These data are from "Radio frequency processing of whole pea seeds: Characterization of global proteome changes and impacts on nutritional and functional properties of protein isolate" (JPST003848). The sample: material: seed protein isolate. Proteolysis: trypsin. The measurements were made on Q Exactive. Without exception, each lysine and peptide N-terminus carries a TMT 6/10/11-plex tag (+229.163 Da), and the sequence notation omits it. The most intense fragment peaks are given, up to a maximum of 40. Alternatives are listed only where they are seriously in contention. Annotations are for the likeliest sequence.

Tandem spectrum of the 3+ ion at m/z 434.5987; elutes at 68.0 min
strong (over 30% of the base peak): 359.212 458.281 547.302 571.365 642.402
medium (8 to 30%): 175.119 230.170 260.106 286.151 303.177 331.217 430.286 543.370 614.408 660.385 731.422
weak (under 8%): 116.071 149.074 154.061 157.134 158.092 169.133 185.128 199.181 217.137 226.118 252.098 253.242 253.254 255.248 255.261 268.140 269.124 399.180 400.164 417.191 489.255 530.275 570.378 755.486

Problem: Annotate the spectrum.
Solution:
m/z 175.119: y1 +R
m/z 303.177: y2 +Q
m/z 547.302: y4 +LM
m/z 660.385: y5 +I
m/z 731.422: y6 +A
m/z 359.212: b1 +E
m/z 458.281: b2 +V
m/z 571.365: b3 +I
m/z 642.402: b4 +A
m/z 755.486: b5 +I
m/z 158.092: y1-NH3
m/z 286.151: y2-NH3
m/z 417.191: y3-NH3
m/z 530.275: y4-NH3
m/z 331.217: a1
m/z 430.286: a2
m/z 543.370: a3
m/z 614.408: a4
m/z 157.134: internal IA-CO
m/z 185.128: internal IA
m/z 260.106: internal MQ
m/z 230.170: intact tag

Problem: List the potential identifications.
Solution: EVIAILMQR
Confidence: 0.99

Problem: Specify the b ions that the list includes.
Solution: b1, b2, b3, b4 and b5.

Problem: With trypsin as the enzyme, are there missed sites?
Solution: No missed cleavages.

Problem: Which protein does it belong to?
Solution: 40S ribosomal protein S4 (KIW84_034093, A0A9D5B0S8, Pisum sativum), residues 120 to 128 (not unique: other genes encoding it, 3).

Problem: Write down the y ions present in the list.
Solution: y1, y2, y4, y5 and y6.